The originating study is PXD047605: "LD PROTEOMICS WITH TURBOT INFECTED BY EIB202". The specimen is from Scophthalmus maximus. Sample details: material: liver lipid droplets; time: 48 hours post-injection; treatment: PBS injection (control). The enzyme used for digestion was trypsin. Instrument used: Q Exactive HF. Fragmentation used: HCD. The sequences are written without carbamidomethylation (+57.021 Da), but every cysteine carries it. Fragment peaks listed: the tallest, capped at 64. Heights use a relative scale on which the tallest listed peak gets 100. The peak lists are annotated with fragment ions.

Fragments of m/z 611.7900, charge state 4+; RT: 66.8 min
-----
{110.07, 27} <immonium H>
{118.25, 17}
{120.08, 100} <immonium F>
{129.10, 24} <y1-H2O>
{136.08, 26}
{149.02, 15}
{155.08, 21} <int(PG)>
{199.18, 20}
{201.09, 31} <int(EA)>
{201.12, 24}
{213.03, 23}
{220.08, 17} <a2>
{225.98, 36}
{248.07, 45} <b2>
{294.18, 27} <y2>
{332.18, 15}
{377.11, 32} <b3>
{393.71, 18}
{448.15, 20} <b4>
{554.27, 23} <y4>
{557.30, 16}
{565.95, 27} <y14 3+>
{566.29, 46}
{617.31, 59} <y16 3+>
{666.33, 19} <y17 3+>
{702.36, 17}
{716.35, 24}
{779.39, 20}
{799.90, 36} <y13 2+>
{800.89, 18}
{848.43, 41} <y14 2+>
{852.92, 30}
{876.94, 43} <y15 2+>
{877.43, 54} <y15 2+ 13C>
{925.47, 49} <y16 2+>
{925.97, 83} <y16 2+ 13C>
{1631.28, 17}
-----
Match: SCEAFPGPPAHWLFGHVMEFK
Estimated confidence: 90%
PTMs: only the fixed ones | Chemical formula: C115H158N28O28S2 | Precursor error: +2.7 ppm